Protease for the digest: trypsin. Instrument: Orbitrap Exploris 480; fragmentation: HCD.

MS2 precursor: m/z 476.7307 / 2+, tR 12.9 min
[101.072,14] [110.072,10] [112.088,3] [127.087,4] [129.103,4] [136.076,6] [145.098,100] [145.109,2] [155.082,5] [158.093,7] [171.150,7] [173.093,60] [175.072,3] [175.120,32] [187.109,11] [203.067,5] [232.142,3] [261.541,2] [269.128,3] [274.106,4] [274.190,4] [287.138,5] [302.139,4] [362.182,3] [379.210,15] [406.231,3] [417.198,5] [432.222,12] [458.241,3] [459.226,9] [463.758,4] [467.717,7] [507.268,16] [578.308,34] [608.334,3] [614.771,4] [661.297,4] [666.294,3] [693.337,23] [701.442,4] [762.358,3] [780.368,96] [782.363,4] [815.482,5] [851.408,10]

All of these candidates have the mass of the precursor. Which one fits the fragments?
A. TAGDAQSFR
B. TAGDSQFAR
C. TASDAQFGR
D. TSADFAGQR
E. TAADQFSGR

Best fit: C
How many b and y ions match? 5 for A, 5 for B, 9 for C, 4 for D and 5 for E.

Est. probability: 99%
Peak assignments:
m/z 175.120: y_1
m/z 232.142: y_2
m/z 379.210: y_3
m/z 507.268: y_4
m/z 578.308: y_5
m/z 693.337: y_6
m/z 780.368: y_7
m/z 851.408: y_8
m/z 173.093: b_2
m/z 158.093: y_1-NH3
m/z 362.182: y_3-NH3
m/z 762.358: y_7-H2O
m/z 417.198: y_8-H2O(2+)
m/z 155.082: b_2-H2O
m/z 145.098: a_2
m/z 175.072: SD-CO internal
m/z 203.067: SD internal
m/z 274.106: ASD internal
m/z 101.072: immonium Q
m/z 112.088: immonium R-NH3